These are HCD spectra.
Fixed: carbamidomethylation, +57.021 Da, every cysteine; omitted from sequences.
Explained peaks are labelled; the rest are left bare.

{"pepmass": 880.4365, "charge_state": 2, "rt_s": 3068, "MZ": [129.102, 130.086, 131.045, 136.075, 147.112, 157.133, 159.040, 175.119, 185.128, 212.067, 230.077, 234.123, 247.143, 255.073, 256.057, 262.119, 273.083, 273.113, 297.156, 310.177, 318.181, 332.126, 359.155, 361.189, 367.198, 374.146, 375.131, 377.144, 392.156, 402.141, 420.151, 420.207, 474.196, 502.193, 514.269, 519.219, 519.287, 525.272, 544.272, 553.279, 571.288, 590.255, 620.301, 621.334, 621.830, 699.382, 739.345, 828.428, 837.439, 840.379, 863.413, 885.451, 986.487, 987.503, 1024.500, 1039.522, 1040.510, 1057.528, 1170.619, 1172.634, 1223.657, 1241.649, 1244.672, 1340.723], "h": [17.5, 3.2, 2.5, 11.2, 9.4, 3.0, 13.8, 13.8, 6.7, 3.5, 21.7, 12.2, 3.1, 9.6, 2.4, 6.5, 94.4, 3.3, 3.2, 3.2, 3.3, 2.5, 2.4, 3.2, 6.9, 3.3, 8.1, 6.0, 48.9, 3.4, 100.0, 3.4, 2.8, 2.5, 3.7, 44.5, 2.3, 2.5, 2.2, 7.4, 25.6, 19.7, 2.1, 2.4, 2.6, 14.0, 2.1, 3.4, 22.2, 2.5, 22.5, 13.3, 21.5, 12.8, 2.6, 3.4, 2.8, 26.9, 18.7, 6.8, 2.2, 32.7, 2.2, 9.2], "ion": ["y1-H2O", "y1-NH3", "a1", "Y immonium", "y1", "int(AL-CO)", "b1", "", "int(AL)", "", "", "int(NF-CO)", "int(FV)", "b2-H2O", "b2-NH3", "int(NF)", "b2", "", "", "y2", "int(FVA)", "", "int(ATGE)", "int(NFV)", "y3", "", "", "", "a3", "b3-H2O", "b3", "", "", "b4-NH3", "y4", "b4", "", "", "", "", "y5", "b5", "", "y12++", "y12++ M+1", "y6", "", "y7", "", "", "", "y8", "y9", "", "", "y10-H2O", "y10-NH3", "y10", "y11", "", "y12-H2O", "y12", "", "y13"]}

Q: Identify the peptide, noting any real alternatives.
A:
1. [Carbamyl]-DNFVALATGEKGFGYK (prob. 0.99)

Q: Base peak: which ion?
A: That peak, m/z 420.151, is b3: the first 3 residues (DNF), charge 1+.

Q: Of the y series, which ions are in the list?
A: y1, y2, y3, y4, y5, y6, y7, y8, y9, y10, y11, y12 and y13.

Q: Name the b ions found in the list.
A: b1, b2, b3, b4 and b5.